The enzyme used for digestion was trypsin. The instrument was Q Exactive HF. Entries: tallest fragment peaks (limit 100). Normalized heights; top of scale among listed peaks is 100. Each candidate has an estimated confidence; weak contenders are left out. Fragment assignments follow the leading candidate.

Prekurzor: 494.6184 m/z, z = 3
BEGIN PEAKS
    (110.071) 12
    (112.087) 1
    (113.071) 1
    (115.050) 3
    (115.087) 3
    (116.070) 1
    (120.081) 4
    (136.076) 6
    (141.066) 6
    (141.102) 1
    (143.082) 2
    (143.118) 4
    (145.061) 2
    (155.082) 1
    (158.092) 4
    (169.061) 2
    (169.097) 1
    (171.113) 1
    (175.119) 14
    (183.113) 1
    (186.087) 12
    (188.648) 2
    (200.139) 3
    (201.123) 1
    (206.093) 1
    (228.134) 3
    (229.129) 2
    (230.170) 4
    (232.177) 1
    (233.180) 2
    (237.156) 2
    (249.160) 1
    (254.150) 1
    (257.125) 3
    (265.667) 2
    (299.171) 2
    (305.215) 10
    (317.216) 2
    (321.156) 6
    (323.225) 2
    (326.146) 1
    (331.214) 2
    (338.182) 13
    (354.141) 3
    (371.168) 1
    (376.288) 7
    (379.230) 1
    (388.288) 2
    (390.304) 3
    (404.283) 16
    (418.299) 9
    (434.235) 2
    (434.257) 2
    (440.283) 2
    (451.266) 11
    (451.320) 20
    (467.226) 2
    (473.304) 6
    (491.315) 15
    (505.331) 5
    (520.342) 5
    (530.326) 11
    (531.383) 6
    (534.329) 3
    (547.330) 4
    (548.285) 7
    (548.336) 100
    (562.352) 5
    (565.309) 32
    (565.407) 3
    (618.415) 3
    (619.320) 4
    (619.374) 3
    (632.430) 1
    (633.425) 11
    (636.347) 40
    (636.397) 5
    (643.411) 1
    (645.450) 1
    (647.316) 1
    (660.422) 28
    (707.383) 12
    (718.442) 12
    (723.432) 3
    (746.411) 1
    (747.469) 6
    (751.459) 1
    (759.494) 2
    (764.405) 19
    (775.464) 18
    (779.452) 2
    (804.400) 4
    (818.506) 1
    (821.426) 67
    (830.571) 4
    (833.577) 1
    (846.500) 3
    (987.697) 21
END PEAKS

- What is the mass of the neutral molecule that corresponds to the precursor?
  Take the m/z, subtract 1.00728, multiply what remains by 3, and you get 1480.833 Da.

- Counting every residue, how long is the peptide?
  Number of residues: 12.

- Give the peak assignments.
  112.087 is Imm-R-NH3 | 115.050 is int GG | 115.087 is int AA-CO | 136.076 is Imm-Y | 143.082 is int AA | 143.118 is int GI-CO | 145.061 is int SG | 158.092 is y1-NH3 | 171.113 is int GI | 175.119 is y1 | 186.087 is int AN | 200.139 is int NL-CO | 228.134 is int NL | 257.125 is int AAN | 299.171 is int ANL | 305.215 is whole tag | 321.156 is y2-NH3 | 338.182 is y2 | 376.288 is a1 | 404.283 is b1 | 434.235 is y3-NH3 | 451.266 is y3 | 473.304 is b2-H2O | 491.315 is b2 | 520.342 is a3 | 530.326 is b3-H2O | 548.285 is y4-NH3 | 548.336 is b3 | 565.309 is y4 | 619.320 is y5-NH3 | 636.347 is y5 | 643.411 is b4-H2O | 707.383 is y6 | 718.442 is b5 | 747.469 is a6 | 764.405 is y7 | 775.464 is b6 | 804.400 is y8-NH3 | 818.506 is a7 | 821.426 is y8 | 846.500 is b7

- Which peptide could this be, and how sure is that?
  [TMTpro]-VSGIGGAANLYR - 99%
Probable second peptide in the scan: [TMTpro]-IIEVSGQK[TMTpro] [z=3] - 451.320 is y1 | 531.383 is b2 | 636.397 is y3 | 660.422 is b3 | 723.432 is y4 | 759.494 is b4